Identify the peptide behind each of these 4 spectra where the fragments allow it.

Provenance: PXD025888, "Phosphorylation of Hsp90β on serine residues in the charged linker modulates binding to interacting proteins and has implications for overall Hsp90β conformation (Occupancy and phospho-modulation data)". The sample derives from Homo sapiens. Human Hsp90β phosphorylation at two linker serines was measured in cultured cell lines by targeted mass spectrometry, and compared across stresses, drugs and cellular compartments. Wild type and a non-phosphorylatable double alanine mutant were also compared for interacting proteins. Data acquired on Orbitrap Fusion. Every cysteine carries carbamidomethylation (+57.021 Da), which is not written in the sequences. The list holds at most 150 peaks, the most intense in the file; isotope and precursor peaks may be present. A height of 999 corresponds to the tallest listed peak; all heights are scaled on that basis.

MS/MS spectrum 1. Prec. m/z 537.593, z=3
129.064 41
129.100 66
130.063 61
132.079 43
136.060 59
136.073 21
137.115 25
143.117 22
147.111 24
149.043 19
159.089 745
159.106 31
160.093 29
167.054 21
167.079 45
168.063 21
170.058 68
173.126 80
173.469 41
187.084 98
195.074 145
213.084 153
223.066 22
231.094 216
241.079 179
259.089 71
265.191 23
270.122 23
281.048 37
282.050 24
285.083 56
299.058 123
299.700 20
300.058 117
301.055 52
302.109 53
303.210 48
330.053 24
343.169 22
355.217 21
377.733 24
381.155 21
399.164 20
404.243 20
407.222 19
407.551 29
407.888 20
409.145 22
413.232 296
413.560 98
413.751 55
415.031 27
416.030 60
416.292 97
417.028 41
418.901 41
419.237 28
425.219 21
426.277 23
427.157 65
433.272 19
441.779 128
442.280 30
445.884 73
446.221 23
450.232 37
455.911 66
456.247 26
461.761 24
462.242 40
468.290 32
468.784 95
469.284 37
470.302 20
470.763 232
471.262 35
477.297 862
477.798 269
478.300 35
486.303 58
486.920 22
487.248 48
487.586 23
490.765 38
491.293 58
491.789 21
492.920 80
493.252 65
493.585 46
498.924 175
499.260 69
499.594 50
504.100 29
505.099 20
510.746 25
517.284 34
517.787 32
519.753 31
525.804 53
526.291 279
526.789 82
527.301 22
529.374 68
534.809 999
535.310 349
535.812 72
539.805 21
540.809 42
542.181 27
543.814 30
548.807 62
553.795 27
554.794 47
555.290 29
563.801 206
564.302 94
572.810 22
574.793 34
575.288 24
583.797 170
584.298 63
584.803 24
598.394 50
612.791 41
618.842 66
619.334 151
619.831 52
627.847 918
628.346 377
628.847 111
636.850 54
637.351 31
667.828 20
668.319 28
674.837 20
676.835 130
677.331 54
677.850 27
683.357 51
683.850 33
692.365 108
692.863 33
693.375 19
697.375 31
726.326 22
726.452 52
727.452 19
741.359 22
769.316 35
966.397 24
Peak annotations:
129.100  y1-H2O
147.111  y1
159.089  imm W
160.093  imm W isotope
231.094  a2
241.079  b2-H2O
259.089  b2
265.191  y4++
299.700  y5-H3PO4++
302.109  internal-WD
303.210  y2
343.169  internal-DAR
409.145  internal-QS(ph)I
416.292  y3
427.157  b3-H2O
441.779  y7-H3PO4++
442.280  y7-H3PO4++ isotope
477.297  y8-H3PO4++
477.798  y8-H3PO4++ isotope
478.300  y8-H3PO4++ 2nd isotope
490.765  y7++
517.284  y8-H2O++
517.787  y8-H2O++ isotope
529.374  y4
534.809  y9-H3PO4++
535.310  y9-H3PO4++ isotope
535.812  y9-H3PO4++ 2nd isotope
542.181  b4-H2O
574.793  y9-H2O++
575.288  y9-H2O++ isotope
583.797  y9++
584.298  y9++ isotope
584.803  y9++ 2nd isotope
598.394  y5-H3PO4
627.847  y10-H3PO4++
628.346  y10-H3PO4++ isotope
628.847  y10-H3PO4++ 2nd isotope
667.828  y10-H2O++
668.319  y10-NH3++
676.835  y10++
677.331  y10++ isotope
692.365  y11-H3PO4++
692.863  y11-H3PO4++ isotope
693.375  y11-H3PO4++ 2nd isotope
726.452  y6-H3PO4
727.452  y6-H3PO4 isotope
741.359  y11++
769.316  b6-H2O
Proposed peptide: EEWDARQS(ph)IIRK
Probability: 0.99
Taxon: Homo sapiens

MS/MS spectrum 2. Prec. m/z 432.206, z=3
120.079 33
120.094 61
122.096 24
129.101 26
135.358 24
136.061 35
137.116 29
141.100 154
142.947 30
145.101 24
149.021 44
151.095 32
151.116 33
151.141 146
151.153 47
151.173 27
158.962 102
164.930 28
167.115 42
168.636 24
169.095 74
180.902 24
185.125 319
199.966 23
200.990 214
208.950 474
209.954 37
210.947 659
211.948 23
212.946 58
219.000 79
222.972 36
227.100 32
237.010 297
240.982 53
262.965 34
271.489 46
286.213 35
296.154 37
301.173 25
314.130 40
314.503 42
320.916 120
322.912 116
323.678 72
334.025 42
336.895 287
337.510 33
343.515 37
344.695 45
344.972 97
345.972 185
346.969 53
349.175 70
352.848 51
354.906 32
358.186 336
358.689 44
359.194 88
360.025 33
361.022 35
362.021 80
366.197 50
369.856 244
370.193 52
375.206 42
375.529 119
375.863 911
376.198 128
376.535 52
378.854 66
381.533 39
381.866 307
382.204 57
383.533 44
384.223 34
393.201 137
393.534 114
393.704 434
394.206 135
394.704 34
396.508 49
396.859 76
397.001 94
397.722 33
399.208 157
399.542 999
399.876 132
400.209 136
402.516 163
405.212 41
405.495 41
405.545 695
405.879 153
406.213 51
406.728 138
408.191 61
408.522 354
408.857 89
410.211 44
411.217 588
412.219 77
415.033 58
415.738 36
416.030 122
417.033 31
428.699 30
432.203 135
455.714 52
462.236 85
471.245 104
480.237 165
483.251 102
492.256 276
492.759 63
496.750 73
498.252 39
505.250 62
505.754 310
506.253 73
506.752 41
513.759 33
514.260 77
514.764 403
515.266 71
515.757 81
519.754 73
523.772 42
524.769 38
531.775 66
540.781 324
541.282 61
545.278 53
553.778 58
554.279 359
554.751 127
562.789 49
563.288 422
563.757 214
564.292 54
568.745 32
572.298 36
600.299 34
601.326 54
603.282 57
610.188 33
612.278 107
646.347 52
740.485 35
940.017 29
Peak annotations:
141.100  a2
167.115  y1-H2O
169.095  b2
185.125  y1
296.154  y2-H2O
314.130  internal-PSE
323.678  y5-H3PO4++
393.201  y3-H2O
393.704  b7-H3PO4++
394.206  b7-H3PO4++ isotope
394.704  b7-H3PO4++ 2nd isotope
399.542  precursor-H3PO4+++
399.876  precursor-H3PO4+++ isotope
400.209  precursor-H3PO4+++ 2nd isotope
406.728  y6-H3PO4++
408.522  y9+++
408.857  y9+++ isotope
411.217  y3
412.219  y3 isotope
432.203  precursor+++
455.714  y6++
471.245  y7-H3PO4++
480.237  y4-H3PO4
514.764  y8-H3PO4++
515.266  y8-H3PO4++ isotope
554.751  y8-H2O++
563.288  y9-H3PO4++
563.757  y8++
612.278  y9++
646.347  y5-H3PO4
Proposed peptide: APSER(+10)R(+10)S(ph)PER(+10)
Probability: 0.99
Taxon: Homo sapiens

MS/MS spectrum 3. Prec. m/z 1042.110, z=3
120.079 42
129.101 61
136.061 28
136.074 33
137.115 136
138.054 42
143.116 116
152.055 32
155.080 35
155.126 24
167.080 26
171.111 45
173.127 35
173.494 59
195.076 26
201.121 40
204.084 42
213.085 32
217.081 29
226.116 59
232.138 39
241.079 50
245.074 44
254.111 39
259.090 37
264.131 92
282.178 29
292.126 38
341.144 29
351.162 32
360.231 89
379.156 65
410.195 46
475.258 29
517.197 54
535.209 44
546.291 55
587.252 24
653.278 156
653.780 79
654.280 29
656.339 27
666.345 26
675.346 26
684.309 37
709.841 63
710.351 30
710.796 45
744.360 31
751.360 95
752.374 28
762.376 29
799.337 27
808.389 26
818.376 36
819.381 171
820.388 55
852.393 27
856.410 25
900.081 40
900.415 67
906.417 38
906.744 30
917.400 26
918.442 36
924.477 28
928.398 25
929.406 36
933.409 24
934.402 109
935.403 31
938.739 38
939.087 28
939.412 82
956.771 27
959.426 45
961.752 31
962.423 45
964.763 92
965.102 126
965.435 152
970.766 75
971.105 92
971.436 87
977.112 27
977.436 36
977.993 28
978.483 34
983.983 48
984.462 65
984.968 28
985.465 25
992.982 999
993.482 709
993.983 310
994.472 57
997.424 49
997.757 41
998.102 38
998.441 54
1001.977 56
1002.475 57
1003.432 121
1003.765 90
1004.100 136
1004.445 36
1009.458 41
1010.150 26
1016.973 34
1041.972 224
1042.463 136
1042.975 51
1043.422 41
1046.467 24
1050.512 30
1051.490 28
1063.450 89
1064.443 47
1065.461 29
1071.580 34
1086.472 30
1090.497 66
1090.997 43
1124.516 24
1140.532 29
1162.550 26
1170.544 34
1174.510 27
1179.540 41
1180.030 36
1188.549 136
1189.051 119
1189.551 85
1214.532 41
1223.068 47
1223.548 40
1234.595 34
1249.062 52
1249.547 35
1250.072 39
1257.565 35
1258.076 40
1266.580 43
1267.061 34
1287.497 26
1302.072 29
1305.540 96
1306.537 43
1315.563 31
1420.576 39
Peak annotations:
120.079  imm F
129.101  y1-H2O
213.085  b2-H3PO4
360.231  y3
410.195  y8++
475.258  y4
546.291  y5
587.252  y11-H2O++
653.278  y13++
653.780  y13++ isotope
654.280  y13++ 2nd isotope
675.346  y6
710.796  y14++
744.360  y7-H2O
762.376  y7
819.381  y8
820.388  y8 isotope
917.400  y9-NH3
934.402  y9
935.403  y9 isotope
938.739  y26+++
939.087  y26+++ isotope
939.412  y26+++ 2nd isotope
1009.458  precursor-H3PO4+++
1016.973  y19++
1063.450  y10
1064.443  y10 isotope
1065.461  y10 2nd isotope
1090.497  y20++
1090.997  y20++ isotope
1179.540  y22-H2O++
1180.030  y22-H2O++ isotope
1188.549  y22++
1189.051  y22++ isotope
1189.551  y22++ 2nd isotope
1223.068  y23-H3PO4++
1266.580  y24-H3PO4++
1267.061  y24-H3PO4++ isotope
1305.540  y13
1306.537  y13 isotope
1315.563  y24++
1420.576  y14
Proposed peptide: (ac)-TS(ph)PSSS(ph)PVFRLETLDGGQEDGSEADRGK
Probability: 0.80
Other possibilities: (ac)-TSPS(ph)SS(ph)PVFRLETLDGGQEDGSEADRGK (confidence 0.15)
Taxon: Homo sapiens

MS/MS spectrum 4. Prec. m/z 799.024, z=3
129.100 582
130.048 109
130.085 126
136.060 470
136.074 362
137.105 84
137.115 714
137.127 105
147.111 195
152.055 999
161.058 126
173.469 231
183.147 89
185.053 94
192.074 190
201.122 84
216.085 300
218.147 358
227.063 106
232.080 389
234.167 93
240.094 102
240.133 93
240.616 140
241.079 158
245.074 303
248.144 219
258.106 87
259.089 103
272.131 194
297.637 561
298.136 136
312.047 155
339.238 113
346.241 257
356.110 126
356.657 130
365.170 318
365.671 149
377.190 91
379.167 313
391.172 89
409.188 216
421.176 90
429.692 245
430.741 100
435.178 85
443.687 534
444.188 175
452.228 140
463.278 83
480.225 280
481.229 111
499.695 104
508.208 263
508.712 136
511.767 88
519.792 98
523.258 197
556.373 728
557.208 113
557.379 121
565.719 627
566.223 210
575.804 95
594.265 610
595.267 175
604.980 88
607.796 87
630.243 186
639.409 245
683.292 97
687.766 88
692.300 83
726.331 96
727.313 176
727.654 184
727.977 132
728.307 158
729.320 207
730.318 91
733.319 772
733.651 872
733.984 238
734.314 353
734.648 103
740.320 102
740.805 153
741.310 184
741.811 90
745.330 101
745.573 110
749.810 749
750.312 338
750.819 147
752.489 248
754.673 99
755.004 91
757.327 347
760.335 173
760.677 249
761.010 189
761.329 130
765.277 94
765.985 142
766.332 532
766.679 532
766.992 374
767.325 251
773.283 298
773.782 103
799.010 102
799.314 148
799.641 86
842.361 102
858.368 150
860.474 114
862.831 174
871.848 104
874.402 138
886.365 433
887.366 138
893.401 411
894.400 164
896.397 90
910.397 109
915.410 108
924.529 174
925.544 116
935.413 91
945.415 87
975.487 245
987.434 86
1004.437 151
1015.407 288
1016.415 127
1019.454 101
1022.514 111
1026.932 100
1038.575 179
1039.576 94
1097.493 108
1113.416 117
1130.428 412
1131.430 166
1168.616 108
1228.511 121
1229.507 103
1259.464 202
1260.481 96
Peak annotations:
129.100  y1-H2O
130.085  y1-NH3
136.074  imm Y
147.111  y1
201.122  y2-NH3
218.147  y2
240.616  b4++
272.131  b2
297.637  b5++
298.136  b5++ isotope
339.238  internal-PIK
346.241  y3
379.167  b6++
409.188  b3
435.178  b7-NH3++
443.687  b7++
444.188  b7++ isotope
452.228  a4
480.225  b4
481.229  b4 isotope
499.695  b8-NH3++
508.208  b8++
508.712  b8++ isotope
519.792  y10-H3PO4++
556.373  y5
557.208  b9-NH3++
557.379  y5 isotope
565.719  b9++
566.223  b9++ isotope
594.265  b5
595.267  b5 isotope
630.243  b10++
639.409  y6-H3PO4
752.489  y7-H3PO4
757.327  b6
773.283  b13++
773.782  b13++ isotope
799.010  precursor+++
858.368  a7
886.365  b7
887.366  b7 isotope
924.529  y9-H3PO4
925.544  y9-H3PO4 isotope
1015.407  b8
1016.415  b8 isotope
1022.514  y9
1038.575  y10-H3PO4
1039.576  y10-H3PO4 isotope
1113.416  b9-NH3
1130.428  b9
1131.430  b9 isotope
1259.464  b10
1260.481  b10 isotope
Proposed peptide: RDHANYEEDENGDIT(ph)PIKAK
Probability: 0.99
Taxon: Homo sapiens